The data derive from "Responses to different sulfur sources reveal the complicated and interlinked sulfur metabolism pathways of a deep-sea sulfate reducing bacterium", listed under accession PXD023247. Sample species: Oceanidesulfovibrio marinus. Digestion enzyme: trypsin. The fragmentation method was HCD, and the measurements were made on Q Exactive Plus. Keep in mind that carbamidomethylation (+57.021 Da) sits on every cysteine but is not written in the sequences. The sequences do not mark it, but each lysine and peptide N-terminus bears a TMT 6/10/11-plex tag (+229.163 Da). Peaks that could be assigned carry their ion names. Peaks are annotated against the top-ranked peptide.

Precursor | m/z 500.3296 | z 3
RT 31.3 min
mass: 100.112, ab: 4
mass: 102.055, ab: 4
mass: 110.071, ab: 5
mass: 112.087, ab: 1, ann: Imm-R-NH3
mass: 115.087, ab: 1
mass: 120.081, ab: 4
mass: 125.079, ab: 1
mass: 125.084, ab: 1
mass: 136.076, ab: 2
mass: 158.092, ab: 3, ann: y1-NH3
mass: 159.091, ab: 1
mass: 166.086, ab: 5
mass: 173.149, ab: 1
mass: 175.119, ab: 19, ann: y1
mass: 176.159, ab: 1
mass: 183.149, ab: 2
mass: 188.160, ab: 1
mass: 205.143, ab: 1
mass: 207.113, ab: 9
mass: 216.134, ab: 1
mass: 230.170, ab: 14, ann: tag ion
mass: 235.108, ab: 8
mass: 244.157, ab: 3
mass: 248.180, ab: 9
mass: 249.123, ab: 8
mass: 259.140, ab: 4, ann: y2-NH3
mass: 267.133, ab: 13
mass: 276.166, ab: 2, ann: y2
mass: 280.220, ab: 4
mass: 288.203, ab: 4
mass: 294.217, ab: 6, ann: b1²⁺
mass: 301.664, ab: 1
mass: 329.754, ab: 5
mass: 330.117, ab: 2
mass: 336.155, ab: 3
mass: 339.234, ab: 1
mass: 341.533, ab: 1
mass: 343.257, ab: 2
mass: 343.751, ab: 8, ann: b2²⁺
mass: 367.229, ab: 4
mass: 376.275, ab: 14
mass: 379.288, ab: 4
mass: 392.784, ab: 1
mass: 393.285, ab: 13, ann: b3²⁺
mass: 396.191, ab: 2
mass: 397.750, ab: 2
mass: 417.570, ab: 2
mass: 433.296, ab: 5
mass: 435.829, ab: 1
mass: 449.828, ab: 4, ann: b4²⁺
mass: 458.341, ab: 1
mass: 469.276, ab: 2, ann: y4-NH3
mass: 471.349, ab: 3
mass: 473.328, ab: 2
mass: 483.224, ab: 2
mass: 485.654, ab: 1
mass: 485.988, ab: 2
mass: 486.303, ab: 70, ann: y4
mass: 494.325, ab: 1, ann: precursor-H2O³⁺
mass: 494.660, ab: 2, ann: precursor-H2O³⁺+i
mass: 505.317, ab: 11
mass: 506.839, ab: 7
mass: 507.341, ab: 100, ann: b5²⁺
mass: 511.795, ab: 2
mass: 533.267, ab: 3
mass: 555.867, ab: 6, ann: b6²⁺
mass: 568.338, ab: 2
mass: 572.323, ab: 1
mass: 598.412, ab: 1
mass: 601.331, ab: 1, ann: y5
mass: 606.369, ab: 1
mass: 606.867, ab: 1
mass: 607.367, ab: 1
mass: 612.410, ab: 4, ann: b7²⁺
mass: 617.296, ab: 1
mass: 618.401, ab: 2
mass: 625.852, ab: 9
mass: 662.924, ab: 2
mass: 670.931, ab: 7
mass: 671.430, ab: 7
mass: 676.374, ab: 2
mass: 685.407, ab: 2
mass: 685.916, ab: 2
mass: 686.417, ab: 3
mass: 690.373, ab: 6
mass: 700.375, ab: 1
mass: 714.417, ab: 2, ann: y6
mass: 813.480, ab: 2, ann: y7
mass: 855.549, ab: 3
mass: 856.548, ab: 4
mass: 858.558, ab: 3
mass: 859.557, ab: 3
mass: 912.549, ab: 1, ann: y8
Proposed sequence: KVVIDPITR
How sure: 0.99
Modifications: only the fixed ones
Formula: C63[13C]8H125N15[15N]2O17
Monoisotopic mass: 1497.9648 Da
Precursor error: +1.4 ppm
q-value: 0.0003
Protein: Periplasmic [NiFe] hydrogenase large subunit (DQK91_07035, A0A6P1ZIP9)
Position in protein: 11-19
Organism: Oceanidesulfovibrio marinus
Peptide ends: one end was not made by the enzyme
Order taken from the database: none